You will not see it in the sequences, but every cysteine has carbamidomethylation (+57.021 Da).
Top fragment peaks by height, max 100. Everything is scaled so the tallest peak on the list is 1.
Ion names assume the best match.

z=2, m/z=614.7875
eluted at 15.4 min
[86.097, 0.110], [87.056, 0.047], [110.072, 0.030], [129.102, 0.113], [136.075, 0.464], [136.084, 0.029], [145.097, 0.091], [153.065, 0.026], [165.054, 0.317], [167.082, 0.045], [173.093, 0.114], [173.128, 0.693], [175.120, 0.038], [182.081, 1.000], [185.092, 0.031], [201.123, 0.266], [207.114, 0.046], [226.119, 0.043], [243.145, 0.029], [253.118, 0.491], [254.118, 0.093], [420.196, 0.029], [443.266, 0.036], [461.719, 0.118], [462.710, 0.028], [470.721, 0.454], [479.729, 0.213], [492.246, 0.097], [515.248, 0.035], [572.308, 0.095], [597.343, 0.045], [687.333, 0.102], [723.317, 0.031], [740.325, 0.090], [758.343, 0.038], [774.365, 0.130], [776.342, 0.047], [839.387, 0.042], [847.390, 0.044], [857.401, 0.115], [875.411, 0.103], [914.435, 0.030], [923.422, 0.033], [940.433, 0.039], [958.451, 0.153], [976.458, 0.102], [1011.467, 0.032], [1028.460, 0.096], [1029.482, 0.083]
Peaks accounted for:
182.081: y1
253.118: y2
1028.460: y9
201.123: b2
443.266: b4
572.308: b5
687.333: b6
774.365: b7
875.411: b8
976.458: b9
857.401: b8-H2O
958.451: b9-H2O
479.729: b9-H2O++
1029.482: b10-H2O
515.248: b10-H2O++
173.128: a2
145.097: int. TA-CO
173.093: int. TA
243.145: int. NK
86.097: immonium L/I
87.056: immonium N
136.075: immonium Y
Rank 1: SLNKEDSTTAY
Confidence: secure
Elemental formula: C51H81N13O22
Cleavages seen: 8 of 10
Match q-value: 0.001
Taxon: Nezara viridula
Peptide ends: one end was not made by the enzyme
Stretches of unproven order: S1-L2, N3-K4

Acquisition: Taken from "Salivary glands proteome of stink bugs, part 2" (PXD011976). Organism: Nezara viridula. Sample conditions: material: salivary glands; sex and stage: mature female; extract: soluble protein extract, trypsin digest. The proteins underwent trypsin digestion. Acquired on Q Exactive Plus.